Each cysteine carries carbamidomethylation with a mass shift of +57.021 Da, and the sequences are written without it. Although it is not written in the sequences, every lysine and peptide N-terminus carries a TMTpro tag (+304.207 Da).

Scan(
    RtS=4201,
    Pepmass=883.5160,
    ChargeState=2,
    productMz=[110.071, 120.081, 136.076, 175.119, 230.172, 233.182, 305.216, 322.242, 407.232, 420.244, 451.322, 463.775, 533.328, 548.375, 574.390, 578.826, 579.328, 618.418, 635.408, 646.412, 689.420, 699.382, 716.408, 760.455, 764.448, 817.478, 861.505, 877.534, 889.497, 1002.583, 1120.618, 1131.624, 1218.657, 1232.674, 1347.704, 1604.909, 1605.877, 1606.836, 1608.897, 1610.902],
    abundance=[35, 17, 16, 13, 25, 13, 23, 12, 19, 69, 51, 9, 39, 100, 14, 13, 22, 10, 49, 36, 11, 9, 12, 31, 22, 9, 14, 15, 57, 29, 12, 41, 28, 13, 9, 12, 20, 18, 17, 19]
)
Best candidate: DLLNELESPK
Assignment confidence: high
Lower-ranked matches: none close
Elemental formula: C66[13C]14H134N14[15N]4O25; Monoisotopic mass: 1765.0119 Da; Matched intensity: 64%; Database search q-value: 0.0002; Species: Homo sapiens; Measured neutral mass: 1765.017 Da; Stretches of unproven order: none
Ion assignments: 305.22 is intact tag | 420.24 is b1 | 451.32 is y1 | 533.33 is b2 | 548.38 is y2 | 618.42 is a3 | 635.41 is y3 | 646.41 is b3 | 760.46 is b4 | 764.45 is y4 | 861.51 is a5 | 877.53 is y5 | 889.50 is b5 | 1002.58 is b6 | 1120.62 is y7 | 1131.62 is b7 | 1218.66 is b8

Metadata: The material is from Homo sapiens. Protein cleavage by trypsin. Fragmentation = HCD.